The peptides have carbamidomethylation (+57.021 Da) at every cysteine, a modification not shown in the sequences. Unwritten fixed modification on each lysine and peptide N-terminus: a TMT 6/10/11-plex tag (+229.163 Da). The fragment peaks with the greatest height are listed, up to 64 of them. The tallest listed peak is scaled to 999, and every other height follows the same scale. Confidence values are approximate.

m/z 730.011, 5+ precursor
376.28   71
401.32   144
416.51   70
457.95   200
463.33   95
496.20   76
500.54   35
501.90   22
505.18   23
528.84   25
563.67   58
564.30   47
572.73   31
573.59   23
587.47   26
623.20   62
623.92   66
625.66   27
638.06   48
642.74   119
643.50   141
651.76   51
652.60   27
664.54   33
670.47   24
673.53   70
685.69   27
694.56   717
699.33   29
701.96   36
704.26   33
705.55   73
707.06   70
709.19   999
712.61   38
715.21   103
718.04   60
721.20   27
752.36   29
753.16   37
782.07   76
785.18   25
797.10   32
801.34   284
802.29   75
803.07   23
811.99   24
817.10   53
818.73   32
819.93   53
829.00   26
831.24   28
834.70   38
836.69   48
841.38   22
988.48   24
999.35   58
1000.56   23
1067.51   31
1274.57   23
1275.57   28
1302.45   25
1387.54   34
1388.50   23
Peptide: EAASGVTVTVTGPPAAPAPAPAPPAPAAPAPGTLSK (0.60)
Measured neutral mass: 3645.019 Da
Matched peaks:
376.28   71 y1
401.32   144 unassigned
416.51   70 unassigned
457.95   200 unassigned
463.33   95 y2
496.20   76 unassigned
500.54   35 unassigned
501.90   22 unassigned
505.18   23 unassigned
528.84   25 unassigned
563.67   58 unassigned
564.30   47 unassigned
572.73   31 unassigned
573.59   23 unassigned
587.47   26 unassigned
623.20   62 unassigned
623.92   66 unassigned
625.66   27 unassigned
638.06   48 unassigned
642.74   119 unassigned
643.50   141 unassigned
651.76   51 unassigned
652.60   27 unassigned
664.54   33 unassigned
670.47   24 unassigned
673.53   70 unassigned
685.69   27 unassigned
694.56   717 unassigned
699.33   29 unassigned
701.96   36 unassigned
704.26   33 unassigned
705.55   73 unassigned
707.06   70 unassigned
709.19   999 unassigned
712.61   38 unassigned
715.21   103 unassigned
718.04   60 unassigned
721.20   27 unassigned
752.36   29 unassigned
753.16   37 unassigned
782.07   76 unassigned
785.18   25 unassigned
797.10   32 unassigned
801.34   284 unassigned
802.29   75 unassigned
803.07   23 unassigned
811.99   24 unassigned
817.10   53 unassigned
818.73   32 unassigned
819.93   53 unassigned
829.00   26 unassigned
831.24   28 unassigned
834.70   38 unassigned
836.69   48 unassigned
841.38   22 unassigned
988.48   24 unassigned
999.35   58 unassigned
1000.56   23 unassigned
1067.51   31 unassigned
1274.57   23 unassigned
1275.57   28 unassigned
1302.45   25 unassigned
1387.54   34 unassigned
1388.50   23 unassigned

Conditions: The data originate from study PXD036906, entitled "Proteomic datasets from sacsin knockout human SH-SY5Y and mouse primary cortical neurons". The sample is from Mus musculus. The enzyme used for digestion was trypsin. The fragments were produced by CID. Fragment m/z values are accurate only to about 0.5.